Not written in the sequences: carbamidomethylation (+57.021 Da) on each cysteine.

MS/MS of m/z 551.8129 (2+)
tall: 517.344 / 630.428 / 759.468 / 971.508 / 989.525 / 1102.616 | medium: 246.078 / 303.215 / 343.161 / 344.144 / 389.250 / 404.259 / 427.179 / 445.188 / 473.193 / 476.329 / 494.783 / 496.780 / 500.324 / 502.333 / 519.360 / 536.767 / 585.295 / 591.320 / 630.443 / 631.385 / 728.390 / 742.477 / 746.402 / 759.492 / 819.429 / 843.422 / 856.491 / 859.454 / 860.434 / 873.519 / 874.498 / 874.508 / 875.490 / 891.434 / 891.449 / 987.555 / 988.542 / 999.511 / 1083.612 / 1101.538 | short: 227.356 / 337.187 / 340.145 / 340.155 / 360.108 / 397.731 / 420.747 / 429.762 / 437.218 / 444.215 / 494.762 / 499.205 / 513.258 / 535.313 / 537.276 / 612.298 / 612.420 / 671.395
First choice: DDIEIEKIK
ID confidence: 85%
Alternatives: DIDEIEKIK, probability 5%
Elemental formula: C48H83N11O18 | Monoisotopic mass: 1101.5918 Da | Error: +17.7 ppm | Bonds covered: 4 of 8 | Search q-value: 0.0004 | From protein: Uncharacterized protein (D1631_00100, A0A3M7TLW3) | Species: Chryseobacterium nematophagum | Measured neutral mass: 1101.611 Da
Fragment ions (top candidate): 344.144 -> b_3+ | 473.193 -> b_4+ | 517.344 -> y_4+ | 612.420 -> y_5-H2O+ | 630.428 -> y_5+ | 759.468 -> y_6+ | 843.422 -> b_7+ | 1102.616 -> parent+

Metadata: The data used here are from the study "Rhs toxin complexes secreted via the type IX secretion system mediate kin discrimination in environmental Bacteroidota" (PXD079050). Material from Chryseobacterium nematophagum was analysed. Experimental condition: material: culture supernatant (secreted proteins); genotype: wild type; time: overnight culture; extract: TCA precipitation. Proteins were subjected to digestion with trypsin. Acquisition was done on timsTOF HT.